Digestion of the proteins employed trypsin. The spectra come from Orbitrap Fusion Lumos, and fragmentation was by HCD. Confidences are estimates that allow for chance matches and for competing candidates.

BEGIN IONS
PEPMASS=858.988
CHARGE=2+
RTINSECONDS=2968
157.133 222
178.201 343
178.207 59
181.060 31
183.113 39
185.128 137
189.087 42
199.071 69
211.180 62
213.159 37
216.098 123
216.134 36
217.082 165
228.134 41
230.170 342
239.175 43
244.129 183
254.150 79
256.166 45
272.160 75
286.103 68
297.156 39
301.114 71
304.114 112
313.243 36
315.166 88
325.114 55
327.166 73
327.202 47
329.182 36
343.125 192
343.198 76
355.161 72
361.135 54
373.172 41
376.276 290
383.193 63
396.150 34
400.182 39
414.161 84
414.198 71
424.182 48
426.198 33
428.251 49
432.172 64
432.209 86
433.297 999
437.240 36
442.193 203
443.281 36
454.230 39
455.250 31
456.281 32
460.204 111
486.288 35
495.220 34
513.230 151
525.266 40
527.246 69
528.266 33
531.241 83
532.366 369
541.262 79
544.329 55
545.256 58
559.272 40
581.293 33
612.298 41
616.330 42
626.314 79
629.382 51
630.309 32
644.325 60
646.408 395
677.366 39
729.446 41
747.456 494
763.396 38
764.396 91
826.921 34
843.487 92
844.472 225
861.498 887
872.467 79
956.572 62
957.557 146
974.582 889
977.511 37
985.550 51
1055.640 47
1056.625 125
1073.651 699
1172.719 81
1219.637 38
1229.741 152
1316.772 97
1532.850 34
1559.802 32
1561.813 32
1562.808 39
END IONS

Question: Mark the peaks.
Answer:
433.30 y2
974.58 y7
861.50 y6
1073.65 y8
747.46 y5
646.41 y4
532.37 y3
230.17 cleaved tag
376.28 y1
844.47 y6-NH3
157.13 a2
244.13 internal-SGV
217.08 internal-SE
1229.74 y10
957.56 y7-NH3
185.13 b2
1056.63 y8-NH3
216.10 internal-NT
304.11 internal-SES
1316.77 y11
843.49 y6-H2O
315.17 internal-TNV
1172.72 y9
626.31 b7-H2O
254.15 b3-H2O
343.20 internal-SGVV
272.16 b3
199.07 internal-SE-H2O
527.25 b6-H2O
286.10 internal-SES-H2O
383.19 b4-H2O
956.57 y7-H2O
644.33 b7
545.26 b6
361.14 internal-SESG
629.38 y4-NH3
428.25 internal-VINT
327.20 internal-VIN
1055.64 y8-H2O
256.17 internal-GVV
616.33 a7
189.09 internal-SE-CO
228.13 internal-IN
729.45 y5-H2O
373.17 internal-ESGV
297.16 internal-TNV-H2O
213.16 internal-VI
329.18 internal-INT
1532.85 y13

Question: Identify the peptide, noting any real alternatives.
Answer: AISESGVVINTNVGK(+229.16) (confidence 99%)

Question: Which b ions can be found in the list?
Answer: b2, b3, b6 and b7.